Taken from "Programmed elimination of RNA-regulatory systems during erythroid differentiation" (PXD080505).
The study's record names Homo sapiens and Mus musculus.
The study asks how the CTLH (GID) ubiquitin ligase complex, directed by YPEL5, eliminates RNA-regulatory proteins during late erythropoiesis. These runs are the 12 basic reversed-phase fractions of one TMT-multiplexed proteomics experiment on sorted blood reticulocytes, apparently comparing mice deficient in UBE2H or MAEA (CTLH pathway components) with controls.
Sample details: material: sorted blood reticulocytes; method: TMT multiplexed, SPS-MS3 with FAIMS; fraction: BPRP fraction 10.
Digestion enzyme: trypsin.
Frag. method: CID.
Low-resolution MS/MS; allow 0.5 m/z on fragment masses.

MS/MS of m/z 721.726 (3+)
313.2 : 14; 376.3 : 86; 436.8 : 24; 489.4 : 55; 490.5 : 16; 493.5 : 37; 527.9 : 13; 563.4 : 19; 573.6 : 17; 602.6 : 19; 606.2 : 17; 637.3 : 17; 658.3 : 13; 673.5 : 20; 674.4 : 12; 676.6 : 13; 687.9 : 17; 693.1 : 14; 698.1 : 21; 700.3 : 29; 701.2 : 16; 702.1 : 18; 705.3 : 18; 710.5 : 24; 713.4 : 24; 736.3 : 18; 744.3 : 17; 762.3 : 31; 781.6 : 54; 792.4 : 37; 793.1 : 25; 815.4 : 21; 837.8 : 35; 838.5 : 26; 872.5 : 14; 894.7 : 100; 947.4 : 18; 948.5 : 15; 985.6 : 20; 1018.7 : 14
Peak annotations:
y1: 376.3
b8²⁺: 436.8
y2: 489.4
y2 M+1: 490.5
b9²⁺: 493.5
b10²⁺: 573.6
y3: 602.6
b12²⁺: 637.3
b5: 673.5
y11²⁺: 710.5
b6: 744.3
y4: 762.3
b14²⁺: 781.6
b7: 815.4
b15²⁺: 837.8
b8 or y5-H2O: 872.5
b16²⁺: 894.7
y6: 947.4
b9: 985.6
y7: 1018.7
Peptide matches:
  [TMT6plex]-GSEAVAAGLC[Carbamidomethyl]AGQC[Carbamidomethyl]ILK[TMT6plex] (near certain)
Modifications: a TMT 6/10/11-plex tag on the N-terminus, carbamidomethylation on C10, carbamidomethylation on C14 and a TMT 6/10/11-plex tag on K17; Molecular formula: C86[13C]8H161N23[15N]2O28S2; Theoretical neutral mass: 2162.1593 Da; Matched intensity: 63%; From protein: Phosphatidylinositol 3,4,5-trisphosphate-dependent Rac exchanger 1 protein (Prex1, Q69ZK0); Protein's organism: Mus musculus